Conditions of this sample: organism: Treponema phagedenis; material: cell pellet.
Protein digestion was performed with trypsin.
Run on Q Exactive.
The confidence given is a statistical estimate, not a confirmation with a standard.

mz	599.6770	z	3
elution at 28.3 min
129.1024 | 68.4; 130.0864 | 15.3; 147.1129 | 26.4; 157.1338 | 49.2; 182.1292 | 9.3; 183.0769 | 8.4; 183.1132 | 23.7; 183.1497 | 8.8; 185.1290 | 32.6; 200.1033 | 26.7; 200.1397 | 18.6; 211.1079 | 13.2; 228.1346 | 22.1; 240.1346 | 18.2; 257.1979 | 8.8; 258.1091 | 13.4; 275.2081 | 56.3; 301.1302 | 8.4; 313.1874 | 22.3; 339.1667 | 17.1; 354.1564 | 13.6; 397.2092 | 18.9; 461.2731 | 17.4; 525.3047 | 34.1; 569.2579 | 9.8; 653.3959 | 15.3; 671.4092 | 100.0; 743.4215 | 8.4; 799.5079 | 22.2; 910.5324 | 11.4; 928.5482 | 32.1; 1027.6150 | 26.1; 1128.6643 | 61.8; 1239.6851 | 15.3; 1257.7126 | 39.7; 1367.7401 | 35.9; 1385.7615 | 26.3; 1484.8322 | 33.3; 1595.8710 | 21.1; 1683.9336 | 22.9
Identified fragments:
147.11 y1+
275.21 y2+
461.27 y4+
671.41 y6+
799.51 y7+
928.55 y8+
1027.62 y9+
1128.66 y10+
1257.71 y11+
1385.76 y12+
1484.83 y13+
1683.93 y15+
185.13 b2+
313.19 b3+
129.10 y1-H2O+
130.09 y1-NH3+
257.20 y2-H2O+
653.40 y6-H2O+
910.53 y8-H2O+
1239.69 y11-H2O+
1595.87 y14-NH3+
157.13 a2+
200.10 int. AQ
200.14 int. QV-CO
228.13 int. QV
258.11 int. QE
397.21 int. PIAD
525.30 int. PIADK
Best hit: LAQVQETVEKPIADKK (confidence 0.99)
Mods: none | Theoretical neutral mass: 1796.0044 Da | Precursor mass error: +2.7 ppm | Explained intensity: 83% | Bonds covered: 13 of 15 | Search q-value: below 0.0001 | Precursor neutral mass: 1796.009 Da | Order taken from the database: P11-I12, A13-D14